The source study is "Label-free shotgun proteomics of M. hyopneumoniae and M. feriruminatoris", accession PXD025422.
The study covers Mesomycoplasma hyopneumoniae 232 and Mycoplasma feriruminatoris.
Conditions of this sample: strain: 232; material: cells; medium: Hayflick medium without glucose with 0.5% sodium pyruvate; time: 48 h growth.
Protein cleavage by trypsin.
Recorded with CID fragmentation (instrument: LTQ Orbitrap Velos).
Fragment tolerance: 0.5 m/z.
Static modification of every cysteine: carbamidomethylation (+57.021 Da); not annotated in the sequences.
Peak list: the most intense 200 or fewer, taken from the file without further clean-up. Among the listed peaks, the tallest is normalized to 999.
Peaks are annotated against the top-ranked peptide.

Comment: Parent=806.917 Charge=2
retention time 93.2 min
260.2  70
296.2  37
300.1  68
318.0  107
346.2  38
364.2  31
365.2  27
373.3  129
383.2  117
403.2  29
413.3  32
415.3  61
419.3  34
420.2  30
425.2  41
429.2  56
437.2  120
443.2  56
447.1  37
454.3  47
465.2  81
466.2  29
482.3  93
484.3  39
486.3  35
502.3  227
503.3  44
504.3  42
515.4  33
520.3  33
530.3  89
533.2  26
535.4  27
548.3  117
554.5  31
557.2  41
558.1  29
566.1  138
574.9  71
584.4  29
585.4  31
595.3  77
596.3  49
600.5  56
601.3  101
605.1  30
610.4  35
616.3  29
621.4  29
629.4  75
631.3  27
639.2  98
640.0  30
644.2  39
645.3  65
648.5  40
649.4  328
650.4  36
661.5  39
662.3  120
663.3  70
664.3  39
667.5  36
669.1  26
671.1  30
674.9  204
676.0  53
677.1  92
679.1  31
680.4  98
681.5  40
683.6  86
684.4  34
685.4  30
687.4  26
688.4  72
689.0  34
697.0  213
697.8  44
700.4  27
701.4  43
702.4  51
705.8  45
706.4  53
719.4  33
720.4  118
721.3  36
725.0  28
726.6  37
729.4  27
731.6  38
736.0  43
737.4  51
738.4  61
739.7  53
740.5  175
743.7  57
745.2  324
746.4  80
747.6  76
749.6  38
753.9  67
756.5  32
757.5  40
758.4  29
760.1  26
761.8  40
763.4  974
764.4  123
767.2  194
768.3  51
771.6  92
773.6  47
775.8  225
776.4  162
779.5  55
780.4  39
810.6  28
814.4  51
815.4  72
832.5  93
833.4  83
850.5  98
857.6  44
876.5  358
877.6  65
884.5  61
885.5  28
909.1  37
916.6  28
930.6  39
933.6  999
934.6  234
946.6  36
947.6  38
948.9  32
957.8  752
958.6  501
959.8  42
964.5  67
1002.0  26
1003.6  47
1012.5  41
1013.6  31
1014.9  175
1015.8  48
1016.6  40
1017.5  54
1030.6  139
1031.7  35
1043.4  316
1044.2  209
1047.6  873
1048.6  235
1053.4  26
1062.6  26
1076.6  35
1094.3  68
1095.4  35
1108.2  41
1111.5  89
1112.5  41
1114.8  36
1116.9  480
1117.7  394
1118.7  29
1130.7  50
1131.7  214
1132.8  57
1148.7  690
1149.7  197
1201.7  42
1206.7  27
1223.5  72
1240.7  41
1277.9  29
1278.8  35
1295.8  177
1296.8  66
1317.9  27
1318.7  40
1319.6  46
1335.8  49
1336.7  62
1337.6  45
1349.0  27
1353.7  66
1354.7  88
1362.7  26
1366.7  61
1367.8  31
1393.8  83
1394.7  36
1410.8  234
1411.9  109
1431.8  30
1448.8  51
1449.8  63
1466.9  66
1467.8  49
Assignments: y2 +LK = 260.2, y3 +I = 373.3, y4 +E = 502.3, y5 +F = 649.4, y6 +N = 763.4, y7 +L = 876.5, y8 +G = 933.6, y9 +N = 1047.6, y10 +T = 1148.7, y11 +F = 1295.8, y12 +D = 1410.8, b3 +TTD = 318.0, b4 +F = 465.2, b6 +TN = 680.4, b7 +G = 737.4, b8 +L = 850.5, b9 +N = 964.5, b10 +F = 1111.5, b11 +E = 1240.7, b12 +I = 1353.7, y4-18 = 484.3, y9-17 = 1030.6, y10-17 = 1131.7, y12-17 = 1393.8, y12-18^2 = 697.0, b3-18 = 300.1, b5-18 = 548.3, b6-18 = 662.3, b7-17 = 720.4, b8-18 = 832.5, b11-17 = 1223.5, b12-17 = 1336.7, a4 = 437.2, b4 13C = 466.2, y4 13C = 503.3, y5 13C = 650.4, b6 13C = 681.5, b7-17 13C = 721.3, y6 13C = 764.4, y7 13C = 877.6, y8 13C = 934.6, y9-17 13C = 1031.7, y9 13C = 1048.6, b10 13C = 1112.5, y10-17 13C = 1132.8, y10 13C = 1149.7, y11 13C = 1296.8, b12-17 13C = 1337.6, y12-17 13C = 1394.7, y12 13C = 1411.9
Peptide candidates:
1) TTDFTNGLNFEILK: 0.99
Chemical formula: C73H113N17O24
Monoisotopic mass: 1611.8144 Da
Explained intensity: 45%
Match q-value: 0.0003
From protein: Alkaline amylopullulanas (mhp605, Q5ZZV2)
Order not shown by the fragments: L13-K14